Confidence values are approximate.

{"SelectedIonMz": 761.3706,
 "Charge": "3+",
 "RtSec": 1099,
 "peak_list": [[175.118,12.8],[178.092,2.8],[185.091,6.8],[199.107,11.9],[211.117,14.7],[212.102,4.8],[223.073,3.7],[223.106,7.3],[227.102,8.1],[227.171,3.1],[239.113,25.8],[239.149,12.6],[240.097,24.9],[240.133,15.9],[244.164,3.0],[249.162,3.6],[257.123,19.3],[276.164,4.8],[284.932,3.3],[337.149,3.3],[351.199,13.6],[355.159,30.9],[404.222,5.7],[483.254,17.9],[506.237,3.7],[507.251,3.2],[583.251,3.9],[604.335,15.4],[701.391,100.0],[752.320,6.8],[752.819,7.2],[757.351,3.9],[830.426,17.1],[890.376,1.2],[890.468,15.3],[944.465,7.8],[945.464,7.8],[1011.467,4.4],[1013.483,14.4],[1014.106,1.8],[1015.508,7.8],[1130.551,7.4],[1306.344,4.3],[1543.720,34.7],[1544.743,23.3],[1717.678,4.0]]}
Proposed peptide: QQPEQKPTSQDANEPSLQTR (prob. 99%)
Elemental formula: C93H152N30O37 | Calculated mass: 2281.0935 Da | Mass error: -1.5 ppm | Bonds covered: 11 of 19 | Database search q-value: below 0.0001 | Observed mass: 2281.090 Da
Labelled peaks:
701.391 → y6
1543.720 → y14
355.159 → internal-QPE
239.113 → b2-18
240.097 → b2-17
257.123 → b2
483.254 → internal-PEQK
830.426 → y7
604.335 → y5
1013.483 → y18^2+
351.199 → y6^2+
175.118 → y1
199.107 → internal-PT
227.102 → internal-PE
945.464 → y8 isotope
944.465 → y8
1015.508 → y9
1130.551 → y10
185.091 → internal-PS
404.222 → y3
276.164 → y2
337.149 → b3-17

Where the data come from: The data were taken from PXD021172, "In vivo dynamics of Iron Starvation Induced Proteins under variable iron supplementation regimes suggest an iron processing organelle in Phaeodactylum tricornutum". Sample origin: Phaeodactylum tricornutum. The sample: material: cells. The protease used was trypsin. Recorded on Q Exactive Plus.